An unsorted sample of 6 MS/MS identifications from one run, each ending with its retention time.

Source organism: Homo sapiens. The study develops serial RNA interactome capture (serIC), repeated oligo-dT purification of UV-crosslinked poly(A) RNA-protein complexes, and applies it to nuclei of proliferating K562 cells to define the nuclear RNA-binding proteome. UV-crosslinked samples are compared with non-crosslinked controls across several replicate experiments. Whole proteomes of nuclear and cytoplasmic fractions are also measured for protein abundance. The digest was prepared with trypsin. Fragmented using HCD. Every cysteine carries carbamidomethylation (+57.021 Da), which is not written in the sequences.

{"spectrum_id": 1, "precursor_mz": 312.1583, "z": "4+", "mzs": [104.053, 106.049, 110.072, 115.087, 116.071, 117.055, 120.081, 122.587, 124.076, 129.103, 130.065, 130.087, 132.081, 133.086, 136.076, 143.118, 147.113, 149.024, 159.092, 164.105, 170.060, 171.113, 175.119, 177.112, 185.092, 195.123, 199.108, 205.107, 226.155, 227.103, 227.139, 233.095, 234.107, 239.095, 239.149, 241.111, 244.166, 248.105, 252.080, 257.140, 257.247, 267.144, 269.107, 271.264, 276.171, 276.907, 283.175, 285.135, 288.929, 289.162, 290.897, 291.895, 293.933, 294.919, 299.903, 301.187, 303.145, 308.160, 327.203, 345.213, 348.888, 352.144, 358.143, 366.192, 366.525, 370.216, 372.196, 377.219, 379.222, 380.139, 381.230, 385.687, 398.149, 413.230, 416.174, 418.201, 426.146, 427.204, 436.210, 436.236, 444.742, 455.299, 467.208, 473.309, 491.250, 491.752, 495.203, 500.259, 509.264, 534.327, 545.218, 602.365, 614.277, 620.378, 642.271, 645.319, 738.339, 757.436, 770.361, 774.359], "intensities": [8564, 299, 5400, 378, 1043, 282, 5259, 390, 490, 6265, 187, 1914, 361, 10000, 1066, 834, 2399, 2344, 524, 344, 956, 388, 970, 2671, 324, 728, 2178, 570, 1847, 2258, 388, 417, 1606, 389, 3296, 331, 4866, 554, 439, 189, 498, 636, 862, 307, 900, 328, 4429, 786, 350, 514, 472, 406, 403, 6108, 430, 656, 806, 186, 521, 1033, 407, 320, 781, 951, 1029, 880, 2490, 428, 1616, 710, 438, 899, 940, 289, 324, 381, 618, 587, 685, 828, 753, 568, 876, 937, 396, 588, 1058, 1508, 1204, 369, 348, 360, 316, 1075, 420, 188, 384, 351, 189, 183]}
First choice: MPEMHFKTPK
Est. probability: 99%
Peak labels: 104.053 = immonium M; 110.072 = immonium H; 120.081 = immonium F; 122.587 = y2++; 129.103 = y1-H2O+; 130.087 = y1-NH3+; 147.113 = y1+; 164.105 = y3-H2O++; 226.155 = y2-H2O+; 227.139 = y2-NH3+; 244.166 = y2+; 327.203 = y3-H2O+; 345.213 = y3+; 358.143 = b3+; 370.216 = y6-H2O++; 372.196 = y9+++; 377.219 = internal FKT; 379.222 = y6++; 380.139 = internal EMH-H2O; 398.149 = internal EMH; 413.230 = internal HFK; 416.174 = internal MHF; 444.742 = y7++; 455.299 = y4-H2O+; 473.309 = y4+; 495.203 = internal PEMH; 500.259 = y8-H2O++; 509.264 = y8++; 545.218 = internal EMHF; 602.365 = y5-H2O+; 620.378 = y5+; 642.271 = internal PEMHF; 757.436 = y6+; 770.361 = internal PEMHFK
RT (min): 41.8

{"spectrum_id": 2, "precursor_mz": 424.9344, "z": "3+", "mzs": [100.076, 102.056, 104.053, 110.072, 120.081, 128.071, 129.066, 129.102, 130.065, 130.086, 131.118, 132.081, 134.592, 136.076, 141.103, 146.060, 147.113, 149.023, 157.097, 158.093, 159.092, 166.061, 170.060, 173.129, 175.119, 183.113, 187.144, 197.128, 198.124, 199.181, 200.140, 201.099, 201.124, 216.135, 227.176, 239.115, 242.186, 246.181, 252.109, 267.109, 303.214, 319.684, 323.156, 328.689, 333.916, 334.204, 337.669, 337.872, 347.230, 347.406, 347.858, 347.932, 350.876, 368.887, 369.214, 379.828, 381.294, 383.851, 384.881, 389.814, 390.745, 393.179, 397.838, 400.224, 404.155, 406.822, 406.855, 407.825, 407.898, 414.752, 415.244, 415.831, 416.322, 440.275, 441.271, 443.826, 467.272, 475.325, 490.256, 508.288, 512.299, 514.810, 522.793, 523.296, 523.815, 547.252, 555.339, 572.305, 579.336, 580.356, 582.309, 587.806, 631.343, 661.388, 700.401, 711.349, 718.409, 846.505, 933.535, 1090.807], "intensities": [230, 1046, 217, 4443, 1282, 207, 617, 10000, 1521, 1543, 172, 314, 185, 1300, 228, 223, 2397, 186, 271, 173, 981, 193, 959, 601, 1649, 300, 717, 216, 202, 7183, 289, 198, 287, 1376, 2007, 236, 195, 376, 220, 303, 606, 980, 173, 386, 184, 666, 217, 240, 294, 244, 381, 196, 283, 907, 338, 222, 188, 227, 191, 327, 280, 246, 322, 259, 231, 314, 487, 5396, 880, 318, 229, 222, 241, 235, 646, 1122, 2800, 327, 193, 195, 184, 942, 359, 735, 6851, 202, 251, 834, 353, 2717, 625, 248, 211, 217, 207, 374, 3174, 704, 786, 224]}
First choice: LLLSKGADKTVK
Est. probability: 99%
Peak labels: 129.102 = y1-H2O+; 130.086 = y1-NH3+; 147.113 = y1+; 199.181 = a2+; 227.176 = b2+; 246.181 = y2+; 347.230 = y3+; 414.752 = y8-H2O++; 415.244 = y8-NH3++; 467.272 = y9++; 475.325 = y4+; 514.810 = y10-H2O++; 523.815 = y10++; 580.356 = y11++; 661.388 = y6+; 700.401 = y7-H2O+; 718.409 = y7+; 846.505 = y8+; 933.535 = y9+
RT (min): 24.0

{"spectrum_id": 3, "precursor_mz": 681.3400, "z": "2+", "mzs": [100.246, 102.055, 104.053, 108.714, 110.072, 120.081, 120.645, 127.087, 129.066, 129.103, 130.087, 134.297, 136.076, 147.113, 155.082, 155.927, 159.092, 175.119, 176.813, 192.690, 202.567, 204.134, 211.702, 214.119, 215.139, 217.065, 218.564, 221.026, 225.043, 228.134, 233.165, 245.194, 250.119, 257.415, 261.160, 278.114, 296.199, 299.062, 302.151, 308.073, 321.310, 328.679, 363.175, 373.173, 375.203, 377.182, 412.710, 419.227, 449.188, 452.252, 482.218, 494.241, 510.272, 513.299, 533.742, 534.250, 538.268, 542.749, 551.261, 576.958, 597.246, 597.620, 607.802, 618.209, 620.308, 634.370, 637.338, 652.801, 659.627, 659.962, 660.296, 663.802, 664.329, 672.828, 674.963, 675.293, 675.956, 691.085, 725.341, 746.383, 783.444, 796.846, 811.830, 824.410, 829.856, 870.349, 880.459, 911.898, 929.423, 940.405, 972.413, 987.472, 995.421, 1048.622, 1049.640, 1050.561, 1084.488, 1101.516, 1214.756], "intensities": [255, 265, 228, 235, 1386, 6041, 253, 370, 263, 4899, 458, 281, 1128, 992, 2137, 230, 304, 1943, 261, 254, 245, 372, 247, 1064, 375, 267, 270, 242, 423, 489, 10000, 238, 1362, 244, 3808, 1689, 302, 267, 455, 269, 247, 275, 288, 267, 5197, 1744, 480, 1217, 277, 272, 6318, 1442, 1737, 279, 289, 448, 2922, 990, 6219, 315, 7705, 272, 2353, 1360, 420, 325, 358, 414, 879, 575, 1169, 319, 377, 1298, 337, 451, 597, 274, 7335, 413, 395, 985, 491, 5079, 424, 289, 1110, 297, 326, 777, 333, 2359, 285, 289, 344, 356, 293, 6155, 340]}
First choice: FINYVKN[Deamidated]CFR
Est. probability: 99%
Peak labels: 120.081 = immonium F; 136.076 = immonium Y; 175.119 = y1+; 228.134 = internal IN; 233.165 = a2+; 250.119 = internal NY-CO; 261.160 = b2+; 278.114 = internal NY; 363.175 = y5++; 375.203 = b3+; 377.182 = internal NYV; 412.710 = y6++; 482.218 = y3+; 494.241 = y7++; 510.272 = a4+; 538.268 = b4+; 542.749 = y8-NH3++; 551.261 = y8++; 597.246 = y4+; 607.802 = y9++; 620.308 = b5-NH3+; 637.338 = b5+; 672.828 = precursor-NH3++; 725.341 = y5+; 824.410 = y6+; 880.459 = b7+; 987.472 = y7+; 1084.488 = y8-NH3+; 1101.516 = y8+
RT (min): 65.5

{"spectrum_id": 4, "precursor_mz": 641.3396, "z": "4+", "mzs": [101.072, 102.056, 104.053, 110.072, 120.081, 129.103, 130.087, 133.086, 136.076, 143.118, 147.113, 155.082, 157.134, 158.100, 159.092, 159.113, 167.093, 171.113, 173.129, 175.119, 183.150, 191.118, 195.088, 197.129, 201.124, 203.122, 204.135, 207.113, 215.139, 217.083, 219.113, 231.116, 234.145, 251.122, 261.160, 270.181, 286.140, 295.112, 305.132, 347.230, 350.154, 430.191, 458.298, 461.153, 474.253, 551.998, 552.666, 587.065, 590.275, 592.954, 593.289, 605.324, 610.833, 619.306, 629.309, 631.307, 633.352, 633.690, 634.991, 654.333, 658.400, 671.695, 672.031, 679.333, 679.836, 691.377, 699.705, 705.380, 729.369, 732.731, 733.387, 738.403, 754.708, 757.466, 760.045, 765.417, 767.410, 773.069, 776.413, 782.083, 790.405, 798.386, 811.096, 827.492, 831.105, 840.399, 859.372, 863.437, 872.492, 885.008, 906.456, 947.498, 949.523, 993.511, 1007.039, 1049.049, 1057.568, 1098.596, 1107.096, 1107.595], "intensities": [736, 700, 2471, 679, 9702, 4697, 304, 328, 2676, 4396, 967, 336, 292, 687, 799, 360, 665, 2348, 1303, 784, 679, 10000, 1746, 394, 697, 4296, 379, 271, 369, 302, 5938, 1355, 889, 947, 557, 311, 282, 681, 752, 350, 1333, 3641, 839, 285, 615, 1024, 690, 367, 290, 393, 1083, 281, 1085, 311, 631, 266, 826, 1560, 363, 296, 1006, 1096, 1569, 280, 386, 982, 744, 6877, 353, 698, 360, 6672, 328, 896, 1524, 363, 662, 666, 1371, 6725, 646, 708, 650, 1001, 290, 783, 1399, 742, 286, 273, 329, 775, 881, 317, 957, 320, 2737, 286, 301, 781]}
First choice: AFMVTDEDIRKQEELVQQVRK
Est. probability: 99%
Peak labels: 101.072 = immonium Q; 102.056 = immonium E; 104.053 = immonium M; 120.081 = immonium F; 129.103 = y1-H2O+; 130.087 = y1-NH3+; 147.113 = y1+; 173.129 = internal VT-CO; 191.118 = a2+; 201.124 = internal VT; 203.122 = internal MV-CO; 217.083 = internal TD; 219.113 = b2+; 231.116 = internal MV; 350.154 = b3+; 461.153 = internal TDED; 551.998 = y13+++; 633.352 = y15+++; 633.690 = y15+++ isotope; 658.400 = y5+; 671.695 = y16+++; 672.031 = y16+++ isotope; 705.380 = y17+++; 738.403 = y18+++; 757.466 = y6+; 782.083 = y19+++; 827.492 = y13++; 831.105 = y20+++; 885.008 = y14++; 949.523 = y15++; 1007.039 = y16++; 1049.049 = y17-NH3++; 1057.568 = y17++; 1098.596 = y18-NH3++; 1107.096 = y18++; 1107.595 = y18++ isotope
RT (min): 94.7

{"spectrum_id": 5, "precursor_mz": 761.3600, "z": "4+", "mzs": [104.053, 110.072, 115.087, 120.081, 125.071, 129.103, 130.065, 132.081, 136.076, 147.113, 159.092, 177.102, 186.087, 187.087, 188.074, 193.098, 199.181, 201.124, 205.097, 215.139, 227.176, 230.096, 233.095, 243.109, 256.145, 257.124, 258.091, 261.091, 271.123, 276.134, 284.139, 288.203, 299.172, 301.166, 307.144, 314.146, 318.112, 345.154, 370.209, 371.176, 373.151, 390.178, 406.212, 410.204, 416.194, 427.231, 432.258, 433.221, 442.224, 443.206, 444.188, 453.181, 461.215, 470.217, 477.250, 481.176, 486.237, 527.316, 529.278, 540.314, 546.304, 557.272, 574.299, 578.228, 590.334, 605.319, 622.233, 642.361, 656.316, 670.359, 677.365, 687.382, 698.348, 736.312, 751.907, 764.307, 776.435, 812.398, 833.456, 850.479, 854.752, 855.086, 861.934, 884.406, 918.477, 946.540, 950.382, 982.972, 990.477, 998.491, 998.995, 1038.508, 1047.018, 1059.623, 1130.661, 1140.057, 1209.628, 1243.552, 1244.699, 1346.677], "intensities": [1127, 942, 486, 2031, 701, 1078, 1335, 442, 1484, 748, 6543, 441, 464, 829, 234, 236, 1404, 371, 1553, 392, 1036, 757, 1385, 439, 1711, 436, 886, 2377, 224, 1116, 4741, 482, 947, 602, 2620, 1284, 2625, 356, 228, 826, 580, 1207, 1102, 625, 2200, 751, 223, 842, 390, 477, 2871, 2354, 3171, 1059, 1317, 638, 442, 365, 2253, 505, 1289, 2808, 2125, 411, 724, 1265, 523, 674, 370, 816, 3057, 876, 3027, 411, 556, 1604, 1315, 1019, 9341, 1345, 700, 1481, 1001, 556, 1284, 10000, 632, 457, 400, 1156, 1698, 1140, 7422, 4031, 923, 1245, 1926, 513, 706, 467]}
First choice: MEGYPWWPCLVYNHPFDGTFIREK
Est. probability: 99%
Peak labels: 104.053 = immonium M; 110.072 = immonium H; 120.081 = immonium F; 129.103 = y1-H2O+; 136.076 = immonium Y; 147.113 = y1+; 159.092 = immonium W; 233.095 = a2+; 261.091 = b2+; 318.112 = b3+; 371.176 = internal PCL; 432.258 = y3+; 453.181 = a4+; 470.217 = internal PWW; 481.176 = b4+; 546.304 = internal FIRE; 578.228 = b5+; 605.319 = y10++; 698.348 = y17+++; 736.312 = a6+; 764.307 = b6+; 776.435 = y6-NH3+; 812.398 = y13++; 833.456 = y7-NH3+; 850.479 = y7+; 854.752 = y20+++; 855.086 = y20+++ isotope; 861.934 = y14++; 918.477 = y15++; 950.382 = b7+; 998.491 = y16++; 998.995 = y16++ isotope; 1038.508 = y17-NH3++; 1047.018 = y17++; 1140.057 = y18++; 1209.628 = y10+; 1346.677 = y11+
RT (min): 165.9

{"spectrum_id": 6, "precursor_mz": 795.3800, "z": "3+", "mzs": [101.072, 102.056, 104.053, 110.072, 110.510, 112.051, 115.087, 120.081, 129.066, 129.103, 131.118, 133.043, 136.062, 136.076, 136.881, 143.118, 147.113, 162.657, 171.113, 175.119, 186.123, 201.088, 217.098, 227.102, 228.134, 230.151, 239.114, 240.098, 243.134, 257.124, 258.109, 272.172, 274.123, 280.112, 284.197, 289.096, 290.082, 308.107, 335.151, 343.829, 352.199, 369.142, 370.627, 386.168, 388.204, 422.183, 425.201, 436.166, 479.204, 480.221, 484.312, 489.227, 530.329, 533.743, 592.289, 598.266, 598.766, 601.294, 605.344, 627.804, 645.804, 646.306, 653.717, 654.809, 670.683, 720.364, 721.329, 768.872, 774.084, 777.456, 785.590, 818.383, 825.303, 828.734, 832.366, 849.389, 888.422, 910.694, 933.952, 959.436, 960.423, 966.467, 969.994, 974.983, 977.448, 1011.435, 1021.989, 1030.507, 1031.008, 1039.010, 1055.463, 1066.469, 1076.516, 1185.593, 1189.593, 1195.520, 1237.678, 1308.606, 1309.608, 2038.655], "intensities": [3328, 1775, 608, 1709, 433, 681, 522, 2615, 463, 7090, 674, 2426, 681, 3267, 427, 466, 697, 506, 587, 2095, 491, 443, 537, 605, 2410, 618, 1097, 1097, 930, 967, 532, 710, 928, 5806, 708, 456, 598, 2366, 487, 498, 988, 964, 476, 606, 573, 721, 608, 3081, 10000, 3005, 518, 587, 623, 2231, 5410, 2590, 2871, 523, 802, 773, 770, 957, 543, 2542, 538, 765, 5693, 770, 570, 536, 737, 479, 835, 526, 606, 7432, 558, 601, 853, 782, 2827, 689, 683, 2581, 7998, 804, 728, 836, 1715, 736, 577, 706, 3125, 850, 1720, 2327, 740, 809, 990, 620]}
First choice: CFQCQTKLELVQQELGSCR
Est. probability: 99%
Peak labels: 101.072 = immonium Q; 102.056 = immonium E; 120.081 = immonium F; 133.043 = a1+; 143.118 = internal LG-CO; 171.113 = internal LG; 175.119 = y1+; 228.134 = internal VQ; 230.151 = internal TK; 240.098 = internal QE-H2O; 243.134 = internal LE; 257.124 = internal QQ; 258.109 = internal QE; 280.112 = a2+; 289.096 = internal QC; 308.107 = b2+; 335.151 = y2+; 386.168 = internal QQE; 422.183 = y3+; 425.201 = y7++; 436.166 = b3+; 479.204 = y4+; 480.221 = y8-H2O++; 484.312 = internal KLEL; 489.227 = y8++; 533.743 = b8++; 592.289 = y5+; 598.266 = b9++; 598.766 = b9++ isotope; 645.804 = b10-H2O++; 646.306 = b10-H2O++ isotope; 654.809 = b10++; 721.329 = y6+; 825.303 = b6+; 832.366 = y7-NH3+; 849.389 = y7+; 959.436 = y8-H2O+; 960.423 = y8-NH3+; 966.467 = y16-NH3++; 974.983 = y16++; 977.448 = y8+; 1030.507 = y17-NH3++; 1031.008 = y17-NH3++ isotope; 1039.010 = y17++; 1066.469 = b8+; 1076.516 = y9+; 1189.593 = y10+; 1195.520 = b9+; 1308.606 = b10+; 1309.608 = b10+ isotope
RT (min): 95.3